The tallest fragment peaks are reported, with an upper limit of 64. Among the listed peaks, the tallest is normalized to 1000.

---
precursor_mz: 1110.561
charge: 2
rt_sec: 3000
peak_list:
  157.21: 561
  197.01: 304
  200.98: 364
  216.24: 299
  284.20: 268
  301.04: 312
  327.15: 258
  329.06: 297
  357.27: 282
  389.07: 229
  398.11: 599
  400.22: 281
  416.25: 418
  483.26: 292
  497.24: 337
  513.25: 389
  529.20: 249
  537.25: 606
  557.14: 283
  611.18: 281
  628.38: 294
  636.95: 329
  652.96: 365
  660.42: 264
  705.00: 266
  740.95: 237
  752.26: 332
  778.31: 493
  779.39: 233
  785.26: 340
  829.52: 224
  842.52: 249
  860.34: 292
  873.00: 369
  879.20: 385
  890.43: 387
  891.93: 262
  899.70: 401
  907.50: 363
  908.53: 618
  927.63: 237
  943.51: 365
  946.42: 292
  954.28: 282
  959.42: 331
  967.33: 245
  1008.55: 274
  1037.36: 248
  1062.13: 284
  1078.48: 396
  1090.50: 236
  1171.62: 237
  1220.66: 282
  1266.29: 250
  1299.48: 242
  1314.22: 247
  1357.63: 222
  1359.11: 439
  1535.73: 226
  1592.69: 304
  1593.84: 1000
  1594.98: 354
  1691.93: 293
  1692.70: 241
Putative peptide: SGALSIVGGGDSAAAVEQLGFADK (fairly confident, 90%)
Modified residues: none
Matched intensity: 23%
Bond coverage: 9 of 23
From protein: Multifunctional fusion protein (tpiA, B8I4U5)
Protein positions: 345-368
Organism: Ruminiclostridium cellulolyticum
Observed mass: 2219.107 Da
Order not fixed by the main ion series: S1-A3, G9-V16, Q18-L19, G20-K24
Ion assignments:
216.24	b3
329.06	b4
398.11	b5-H2O
416.25	b5
529.20	b6
537.25	y5
628.38	b7
778.31	y7
779.39	y7 isotope
907.50	y8
946.42	y20++
1535.73	y16
1592.69	y17
1691.93	y18

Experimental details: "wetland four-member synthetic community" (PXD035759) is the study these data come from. The sample: organism: Ruminiclostridium cellulolyticum + Desulfovibrio vulgaris + Methanospirillum hungatei + Methanosaeta concilii; strain: H10 + Hildenborough + JF-1 + GP6; material: cells (quad-culture cell pellet); medium: modified VM medium with 10 g/L cellulose. The proteins underwent trypsin digestion. Fragmentation by HCD; spectra measured on LTQ Orbitrap Elite. Fragment tolerance: 0.5 m/z.